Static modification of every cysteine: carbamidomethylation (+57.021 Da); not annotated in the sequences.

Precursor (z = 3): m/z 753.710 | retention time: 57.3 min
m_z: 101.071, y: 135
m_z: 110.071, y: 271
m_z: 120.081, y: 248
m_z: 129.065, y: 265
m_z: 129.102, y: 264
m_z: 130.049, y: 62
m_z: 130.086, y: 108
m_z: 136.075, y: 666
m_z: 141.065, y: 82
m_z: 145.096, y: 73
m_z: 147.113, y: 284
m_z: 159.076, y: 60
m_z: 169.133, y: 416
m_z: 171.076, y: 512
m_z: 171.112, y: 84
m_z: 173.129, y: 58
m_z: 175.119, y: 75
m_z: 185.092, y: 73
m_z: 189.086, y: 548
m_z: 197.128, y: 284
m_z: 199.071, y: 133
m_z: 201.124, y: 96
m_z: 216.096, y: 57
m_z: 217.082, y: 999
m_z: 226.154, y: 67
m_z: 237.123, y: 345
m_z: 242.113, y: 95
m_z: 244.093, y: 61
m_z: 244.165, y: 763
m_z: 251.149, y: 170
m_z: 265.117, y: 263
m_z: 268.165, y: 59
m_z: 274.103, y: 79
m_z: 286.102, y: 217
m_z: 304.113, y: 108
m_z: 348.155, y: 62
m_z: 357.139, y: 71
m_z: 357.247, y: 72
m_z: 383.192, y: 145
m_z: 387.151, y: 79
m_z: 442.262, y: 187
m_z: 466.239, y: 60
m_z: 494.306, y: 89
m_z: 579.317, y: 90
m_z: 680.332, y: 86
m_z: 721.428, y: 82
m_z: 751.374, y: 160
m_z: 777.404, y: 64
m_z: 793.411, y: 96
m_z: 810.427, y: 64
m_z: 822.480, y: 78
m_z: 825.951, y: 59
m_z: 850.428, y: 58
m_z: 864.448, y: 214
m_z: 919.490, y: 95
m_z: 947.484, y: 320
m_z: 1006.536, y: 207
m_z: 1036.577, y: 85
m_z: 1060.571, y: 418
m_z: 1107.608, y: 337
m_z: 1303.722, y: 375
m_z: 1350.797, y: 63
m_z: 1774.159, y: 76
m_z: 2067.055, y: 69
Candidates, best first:
1. TDSEGTTYTPVADVTNLHLPK (99%)
Modifications: none
Calculated monoisotopic mass: 2258.1067 Da
Matched intensity: 66%
Cleavages seen: 11 of 20
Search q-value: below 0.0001
Neutral mass: 2258.108 Da
Annotated peaks:
ion	m/z
y1 +K	147.11
y2 +P	244.17
y3 +L	357.25
y4 +H	494.31
y6 +NL	721.43
y7 +T	822.48
y9 +DV	1036.58
y10 +A	1107.61
y12 +PV	1303.72
b2 +TD	217.08
b3 +S	304.11
y1-18	129.10
y1-17	130.09
y2-18	226.15
y15-18^2	825.95
b2-18	199.07
b3-18	286.10
a2	189.09
int GT-18	141.07
int GT	159.08
int PV-28	169.13
int VA	171.11
int VT-28	173.13
int PV	197.13
int VT	201.12
int TN	216.10
int TY-28	237.12
int LH	251.15
int TY	265.12
int PVA	268.17
int SEG	274.10
int PVAD	383.19
int TNLH	466.24
imm. H	110.07
imm. Y	136.08

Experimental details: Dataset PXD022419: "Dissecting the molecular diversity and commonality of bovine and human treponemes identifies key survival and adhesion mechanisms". The sample: material: cell pellet. Digested with trypsin. Spectrometer: Q Exactive.